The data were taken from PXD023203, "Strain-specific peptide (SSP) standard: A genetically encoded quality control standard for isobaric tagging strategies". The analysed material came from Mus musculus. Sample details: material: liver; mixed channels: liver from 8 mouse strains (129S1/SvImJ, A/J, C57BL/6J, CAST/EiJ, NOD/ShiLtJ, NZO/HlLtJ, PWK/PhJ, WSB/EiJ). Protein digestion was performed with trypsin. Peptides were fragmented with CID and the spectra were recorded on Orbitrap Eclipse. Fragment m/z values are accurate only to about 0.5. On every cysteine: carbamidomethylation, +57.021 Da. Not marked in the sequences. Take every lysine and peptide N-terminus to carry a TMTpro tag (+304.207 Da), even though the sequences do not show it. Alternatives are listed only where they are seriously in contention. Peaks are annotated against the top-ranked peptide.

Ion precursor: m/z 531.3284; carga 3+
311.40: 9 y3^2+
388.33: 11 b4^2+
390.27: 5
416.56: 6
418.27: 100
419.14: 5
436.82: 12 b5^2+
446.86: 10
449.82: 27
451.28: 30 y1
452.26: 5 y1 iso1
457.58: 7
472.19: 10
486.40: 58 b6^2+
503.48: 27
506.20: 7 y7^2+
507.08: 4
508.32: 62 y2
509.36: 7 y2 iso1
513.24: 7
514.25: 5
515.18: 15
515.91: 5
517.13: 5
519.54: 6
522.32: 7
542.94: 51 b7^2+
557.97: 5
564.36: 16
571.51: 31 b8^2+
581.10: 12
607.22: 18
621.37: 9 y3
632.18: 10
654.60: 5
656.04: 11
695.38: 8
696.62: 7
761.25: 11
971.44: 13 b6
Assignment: EFPPPVLGK (near certain)
Formula: C64[13C]14H124N12[15N]4O18; Theoretical neutral mass: 1590.9631 Da; Intensity explained: 46%